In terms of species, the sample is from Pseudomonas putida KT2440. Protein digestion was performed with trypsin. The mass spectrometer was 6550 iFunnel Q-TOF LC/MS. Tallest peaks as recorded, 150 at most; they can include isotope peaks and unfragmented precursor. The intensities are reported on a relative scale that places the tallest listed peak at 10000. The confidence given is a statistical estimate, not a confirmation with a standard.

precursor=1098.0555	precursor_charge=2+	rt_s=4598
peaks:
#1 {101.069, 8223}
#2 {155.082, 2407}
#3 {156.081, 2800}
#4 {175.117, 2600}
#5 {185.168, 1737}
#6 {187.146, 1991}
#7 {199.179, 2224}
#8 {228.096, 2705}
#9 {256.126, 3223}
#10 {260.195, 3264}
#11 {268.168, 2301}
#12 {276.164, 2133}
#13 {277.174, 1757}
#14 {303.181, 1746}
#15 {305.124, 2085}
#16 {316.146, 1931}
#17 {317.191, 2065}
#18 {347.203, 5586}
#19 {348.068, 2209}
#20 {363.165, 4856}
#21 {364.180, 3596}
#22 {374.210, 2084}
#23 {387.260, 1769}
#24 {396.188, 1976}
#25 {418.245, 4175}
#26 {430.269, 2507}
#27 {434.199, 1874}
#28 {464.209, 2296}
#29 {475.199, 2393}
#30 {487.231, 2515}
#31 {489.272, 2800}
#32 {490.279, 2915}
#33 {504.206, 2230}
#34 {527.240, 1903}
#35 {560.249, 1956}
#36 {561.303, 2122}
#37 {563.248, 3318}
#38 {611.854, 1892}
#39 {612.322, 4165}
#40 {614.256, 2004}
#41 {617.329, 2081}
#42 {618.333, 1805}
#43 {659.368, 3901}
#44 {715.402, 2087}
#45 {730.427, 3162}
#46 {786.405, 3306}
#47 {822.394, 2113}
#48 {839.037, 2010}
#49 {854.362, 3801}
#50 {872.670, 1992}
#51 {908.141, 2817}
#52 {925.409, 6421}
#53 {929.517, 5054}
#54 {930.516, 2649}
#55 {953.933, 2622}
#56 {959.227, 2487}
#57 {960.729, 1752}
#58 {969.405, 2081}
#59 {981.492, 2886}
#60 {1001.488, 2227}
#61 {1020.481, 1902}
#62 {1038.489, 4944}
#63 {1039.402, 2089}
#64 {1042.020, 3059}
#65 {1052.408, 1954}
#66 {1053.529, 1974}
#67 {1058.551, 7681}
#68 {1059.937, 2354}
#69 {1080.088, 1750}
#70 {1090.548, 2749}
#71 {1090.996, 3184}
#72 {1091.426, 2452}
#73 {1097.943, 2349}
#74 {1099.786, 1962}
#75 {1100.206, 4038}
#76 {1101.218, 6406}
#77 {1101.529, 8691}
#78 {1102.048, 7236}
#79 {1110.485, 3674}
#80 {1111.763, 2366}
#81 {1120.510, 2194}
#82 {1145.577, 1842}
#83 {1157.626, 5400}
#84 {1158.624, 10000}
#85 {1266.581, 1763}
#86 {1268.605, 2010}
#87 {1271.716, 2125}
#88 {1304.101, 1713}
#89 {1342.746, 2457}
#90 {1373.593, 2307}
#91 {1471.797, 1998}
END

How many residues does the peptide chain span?
Length: 21 residues.

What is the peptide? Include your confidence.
{"SFQASGFEAIVEQALQAAATR": "very strong, 99%"}

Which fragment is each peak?
ion	m/z
immonium Q	101.069
y1	175.117
y2	276.164
y3	347.203
b3	363.165
y4	418.245
b4	434.199
y5	489.272
b5-NH3	504.206
b6-H2O	560.249
y6	617.329
y7	730.427
b8	854.362
b9	925.409
y9	929.517
y9 13C	930.516
b10-H2O	1020.481
b10	1038.489
y10	1058.551
b11-NH3	1120.510
y11	1157.626
b12	1266.581